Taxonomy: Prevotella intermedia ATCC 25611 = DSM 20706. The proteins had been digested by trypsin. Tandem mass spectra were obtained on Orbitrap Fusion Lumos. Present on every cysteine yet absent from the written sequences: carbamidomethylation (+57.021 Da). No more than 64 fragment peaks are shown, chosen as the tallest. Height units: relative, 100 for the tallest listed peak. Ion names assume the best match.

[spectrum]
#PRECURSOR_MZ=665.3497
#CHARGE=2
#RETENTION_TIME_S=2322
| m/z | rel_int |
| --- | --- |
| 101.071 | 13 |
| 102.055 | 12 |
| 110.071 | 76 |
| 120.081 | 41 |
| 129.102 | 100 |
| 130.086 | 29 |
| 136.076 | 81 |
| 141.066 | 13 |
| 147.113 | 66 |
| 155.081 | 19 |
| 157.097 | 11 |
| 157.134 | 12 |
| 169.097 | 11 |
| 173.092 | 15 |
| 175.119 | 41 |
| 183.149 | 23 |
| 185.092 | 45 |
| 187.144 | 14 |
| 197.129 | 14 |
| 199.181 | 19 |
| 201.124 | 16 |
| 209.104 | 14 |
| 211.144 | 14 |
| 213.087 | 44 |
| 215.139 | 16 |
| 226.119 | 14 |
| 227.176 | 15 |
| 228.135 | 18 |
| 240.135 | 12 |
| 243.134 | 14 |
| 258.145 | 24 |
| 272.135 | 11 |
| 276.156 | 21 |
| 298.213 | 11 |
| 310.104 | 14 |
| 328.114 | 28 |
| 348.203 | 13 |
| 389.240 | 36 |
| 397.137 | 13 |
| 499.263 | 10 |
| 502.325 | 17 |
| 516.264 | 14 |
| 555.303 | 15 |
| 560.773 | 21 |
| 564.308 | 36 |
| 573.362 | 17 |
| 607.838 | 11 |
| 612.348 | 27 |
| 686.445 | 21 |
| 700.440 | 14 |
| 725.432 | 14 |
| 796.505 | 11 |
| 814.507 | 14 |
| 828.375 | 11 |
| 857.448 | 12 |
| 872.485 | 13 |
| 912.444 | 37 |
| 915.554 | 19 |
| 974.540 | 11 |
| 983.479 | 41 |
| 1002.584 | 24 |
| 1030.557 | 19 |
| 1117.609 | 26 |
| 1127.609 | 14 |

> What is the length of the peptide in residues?
Length: 12 residues.

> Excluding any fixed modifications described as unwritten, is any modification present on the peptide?
None.

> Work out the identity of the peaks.
101.07 immonium Q
102.06 immonium E
129.10 y1-H2O
130.09 y1-NH3
147.11 y1
185.09 a2
213.09 b2
258.15 y2-H2O
276.16 y2
298.21 LAI internal
310.10 b3-H2O
328.11 b3
389.24 y3
397.14 b4-H2O
502.33 y4
573.36 y5
607.84 y11^2
686.45 y6
814.51 y7
828.38 b8
915.55 y8
1002.58 y9
1117.61 y10

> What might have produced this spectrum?
DPDSTQLAIIEK
Probability correct: 0.99

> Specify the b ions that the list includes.
b2, b3 and b8.

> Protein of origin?
Sigma-54-dependent Fis family transcriptional regulator (CTI18_09115, A0A0S3UI88), residues 263 to 274 (not unique: other genes encoding it, 5).